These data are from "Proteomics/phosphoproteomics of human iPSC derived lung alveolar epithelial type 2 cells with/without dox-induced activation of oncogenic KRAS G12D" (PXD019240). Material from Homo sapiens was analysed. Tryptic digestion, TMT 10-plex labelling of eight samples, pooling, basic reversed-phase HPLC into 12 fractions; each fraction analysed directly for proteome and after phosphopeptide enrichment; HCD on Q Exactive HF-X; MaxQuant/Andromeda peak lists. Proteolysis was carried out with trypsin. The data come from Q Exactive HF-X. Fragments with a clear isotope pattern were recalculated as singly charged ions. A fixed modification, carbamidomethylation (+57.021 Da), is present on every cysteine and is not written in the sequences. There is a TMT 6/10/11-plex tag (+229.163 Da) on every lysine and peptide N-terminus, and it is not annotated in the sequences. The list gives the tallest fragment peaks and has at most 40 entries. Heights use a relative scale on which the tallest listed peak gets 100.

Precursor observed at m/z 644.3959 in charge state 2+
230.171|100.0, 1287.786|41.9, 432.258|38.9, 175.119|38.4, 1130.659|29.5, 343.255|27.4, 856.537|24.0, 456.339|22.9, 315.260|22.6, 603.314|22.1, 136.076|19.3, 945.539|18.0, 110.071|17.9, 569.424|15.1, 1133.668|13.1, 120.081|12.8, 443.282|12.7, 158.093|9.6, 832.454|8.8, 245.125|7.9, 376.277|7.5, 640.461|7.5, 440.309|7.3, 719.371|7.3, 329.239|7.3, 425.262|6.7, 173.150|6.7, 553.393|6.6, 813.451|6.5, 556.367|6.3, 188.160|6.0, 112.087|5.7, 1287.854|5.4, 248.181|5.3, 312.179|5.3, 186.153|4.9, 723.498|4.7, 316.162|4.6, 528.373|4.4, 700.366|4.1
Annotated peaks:
y(1) 175.119
y(4) 432.258
y(7) 719.371
y(8) 832.454
y(9) 945.539
b(1) 343.255
b(2) 456.339
b(3) 569.424
b(4) 640.461
b(6) 856.537
y(1)-NH3 158.093
y(2)-NH3 245.125
y(3)-NH3 316.162
b(5)-H2O 723.498
a(1) 315.260
prec 1287.786
Imm-R-NH3 112.087
whole tag 230.171
Match: ILIATDVASR
ID confidence: 0.75
Competing matches: ILLATDVASR (0.25)
I/L variants: identical fragment masses.
Neutral mass: 1286.777 Da